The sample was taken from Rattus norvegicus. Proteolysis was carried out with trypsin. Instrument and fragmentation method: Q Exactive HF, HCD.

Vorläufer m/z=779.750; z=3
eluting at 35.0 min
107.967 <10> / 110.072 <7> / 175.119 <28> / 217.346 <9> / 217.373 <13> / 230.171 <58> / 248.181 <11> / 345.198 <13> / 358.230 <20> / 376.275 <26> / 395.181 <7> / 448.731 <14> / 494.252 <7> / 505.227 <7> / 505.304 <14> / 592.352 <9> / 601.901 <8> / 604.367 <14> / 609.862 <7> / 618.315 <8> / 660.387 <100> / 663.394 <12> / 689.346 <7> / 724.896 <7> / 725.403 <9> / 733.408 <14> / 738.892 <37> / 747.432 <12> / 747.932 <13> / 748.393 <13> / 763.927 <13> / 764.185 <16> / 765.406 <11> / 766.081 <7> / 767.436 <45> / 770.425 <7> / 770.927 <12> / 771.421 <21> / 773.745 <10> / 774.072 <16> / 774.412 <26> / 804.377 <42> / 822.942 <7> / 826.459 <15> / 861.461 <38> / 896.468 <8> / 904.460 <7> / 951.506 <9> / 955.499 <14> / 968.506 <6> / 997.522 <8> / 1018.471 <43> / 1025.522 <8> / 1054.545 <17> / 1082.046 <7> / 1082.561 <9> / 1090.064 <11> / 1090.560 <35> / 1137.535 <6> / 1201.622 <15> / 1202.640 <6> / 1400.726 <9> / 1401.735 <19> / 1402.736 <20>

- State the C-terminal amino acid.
  Arginine, written R.

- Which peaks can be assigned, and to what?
  660.387 y9^2
230.171 whole tag
767.436 y11^2
1018.471 b7
804.377 b5
861.461 y7
738.892 b9^2
175.119 y1
774.412 p-NH3^3+i
774.072 p-NH3^3
345.198 b1
773.745 p-H2O^3
618.315 b3
1025.522 b14^2
609.862 y8^2
904.460 b12^2
822.942 b11^2
505.227 b2
689.346 b4
968.506 b13^2

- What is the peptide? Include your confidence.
  (+229.16)-DC(+57.02)LADVDTK(+229.16)PAYQNLR (prob. 99%)

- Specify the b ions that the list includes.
  b1, b2, b3, b4, b5, b7, b9, b11, b12, b13 and b14.

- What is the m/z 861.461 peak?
  The identity of the m/z 861.461 peak is y7: the last 7 residues (PAYQNLR), charge 1+.